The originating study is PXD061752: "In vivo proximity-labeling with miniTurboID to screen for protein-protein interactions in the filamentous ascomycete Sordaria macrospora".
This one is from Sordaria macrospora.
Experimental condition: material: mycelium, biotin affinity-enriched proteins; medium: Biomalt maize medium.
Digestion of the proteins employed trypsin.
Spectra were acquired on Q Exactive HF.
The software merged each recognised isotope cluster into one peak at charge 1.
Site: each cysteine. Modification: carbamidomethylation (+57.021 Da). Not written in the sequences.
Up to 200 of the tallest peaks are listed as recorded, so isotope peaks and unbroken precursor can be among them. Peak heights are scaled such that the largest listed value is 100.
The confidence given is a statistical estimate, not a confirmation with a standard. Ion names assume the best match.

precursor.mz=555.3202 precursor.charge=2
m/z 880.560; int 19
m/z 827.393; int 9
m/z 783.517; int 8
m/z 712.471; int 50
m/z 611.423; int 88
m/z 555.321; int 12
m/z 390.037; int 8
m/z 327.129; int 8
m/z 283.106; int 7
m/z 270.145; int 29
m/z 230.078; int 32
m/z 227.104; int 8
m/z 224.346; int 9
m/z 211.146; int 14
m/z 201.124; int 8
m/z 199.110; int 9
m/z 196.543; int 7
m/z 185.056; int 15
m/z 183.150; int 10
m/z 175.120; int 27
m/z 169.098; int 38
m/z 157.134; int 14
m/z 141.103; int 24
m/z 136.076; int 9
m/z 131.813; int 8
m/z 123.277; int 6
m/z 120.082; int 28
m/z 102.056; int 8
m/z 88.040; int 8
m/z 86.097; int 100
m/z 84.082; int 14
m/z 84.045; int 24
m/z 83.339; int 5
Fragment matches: 86.097 imm(L/I), 88.040 a1, 141.103 internal PA-CO, 169.098 internal PA, 175.120 y1, 183.150 internal PI-CO, 199.110 internal TP, 211.146 internal PI, 230.078 b2, 270.145 internal PAT, 327.129 b3, 555.321 precursor++, 611.423 y5, 712.471 y6, 880.560 y8
Candidates:
  DNPATPILIR (prob. 99%)
Modifications: none
Formula: C49H84N14O15
Theoretical neutral mass: 1108.6241 Da
Precursor mass error: +1.6 ppm
Bond coverage: 5 of 9
Protein: Ribosomal protein/NADH dehydrogenase domain-containing protein (SMACR_02885, A0A8S8ZLF0)
Neutral mass: 1108.626 Da